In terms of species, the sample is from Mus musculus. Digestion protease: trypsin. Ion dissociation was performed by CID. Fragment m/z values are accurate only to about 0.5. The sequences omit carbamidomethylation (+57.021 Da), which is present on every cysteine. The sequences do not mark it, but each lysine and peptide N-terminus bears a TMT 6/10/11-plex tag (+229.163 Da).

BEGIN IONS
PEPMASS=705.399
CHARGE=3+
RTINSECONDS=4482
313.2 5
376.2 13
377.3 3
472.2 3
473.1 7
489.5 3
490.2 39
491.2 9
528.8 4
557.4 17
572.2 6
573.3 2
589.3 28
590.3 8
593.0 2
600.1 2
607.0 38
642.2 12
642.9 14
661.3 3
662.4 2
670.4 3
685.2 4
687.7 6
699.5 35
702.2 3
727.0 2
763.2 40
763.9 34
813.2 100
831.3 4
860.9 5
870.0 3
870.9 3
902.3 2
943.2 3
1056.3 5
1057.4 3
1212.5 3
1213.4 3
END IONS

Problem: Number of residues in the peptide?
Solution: 15 amino acid residues.

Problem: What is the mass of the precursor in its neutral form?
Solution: Neutral mass = 3 × (m/z − 1.00728) = 2113.175 Da.

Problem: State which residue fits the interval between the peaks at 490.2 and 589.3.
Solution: Difference 99.1, in line with valine (V) (residue mass 99.1).

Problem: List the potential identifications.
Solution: NENQEVIGVAELVNK [confident, 99%]

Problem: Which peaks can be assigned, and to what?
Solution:
376.2 → y1
490.2 → y2
589.3 → y3
831.3 → y5
902.3 → y6
943.2 → b6
1056.3 → b7
528.8 → b7^2
557.4 → b8^2
1212.5 → b9
607.0 → b9^2
642.2 → b10^2
763.2 → b12^2
813.2 → b13^2
870.0 → b14^2
572.2 → y3-17
860.9 → b14-18^2
699.5 → prec-18^3
377.3 → y1 M+1
491.2 → y2 M+1
573.3 → y3-17 M+1
590.3 → y3 M+1
1057.4 → b7 M+1
1213.4 → b9 M+1